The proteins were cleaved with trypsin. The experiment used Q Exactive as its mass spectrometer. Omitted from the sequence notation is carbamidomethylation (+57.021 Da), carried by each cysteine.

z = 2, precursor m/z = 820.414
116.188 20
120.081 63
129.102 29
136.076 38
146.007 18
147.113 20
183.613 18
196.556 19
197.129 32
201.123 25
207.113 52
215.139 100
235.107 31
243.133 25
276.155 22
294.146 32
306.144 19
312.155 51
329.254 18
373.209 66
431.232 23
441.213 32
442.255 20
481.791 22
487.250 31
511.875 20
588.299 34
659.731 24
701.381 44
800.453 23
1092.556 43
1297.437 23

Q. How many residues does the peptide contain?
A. Peptide length = 14 residues.

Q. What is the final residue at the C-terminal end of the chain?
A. Lysine (K).

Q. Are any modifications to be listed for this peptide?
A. No, none.

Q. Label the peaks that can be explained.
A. imm. F (120.081), y1-18 (129.102), imm. Y (136.076), y1 (147.113), int IS (201.123), int SF-28 (207.113), a2 (215.139), int SF (235.107), b2 (243.133), y2 (276.155), int SFA (306.144), b3-18 (312.155), y3 (373.209), y4 (487.250), y5 (588.299), y6 (701.381), y7 (800.453), y9 (1092.556)

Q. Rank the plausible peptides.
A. EISFAYEVLTNPEK [99%]

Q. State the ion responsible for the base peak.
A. The ion a2 gives the peak at m/z 215.139; it corresponds to the first 2 residues (EI), charge 1+, minus CO.

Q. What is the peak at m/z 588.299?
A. Assignment for m/z 588.299: y5, i.e. the last 5 residues (TNPEK), charge 1+.

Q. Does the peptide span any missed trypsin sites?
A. No missed cleavages.

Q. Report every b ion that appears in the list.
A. b2.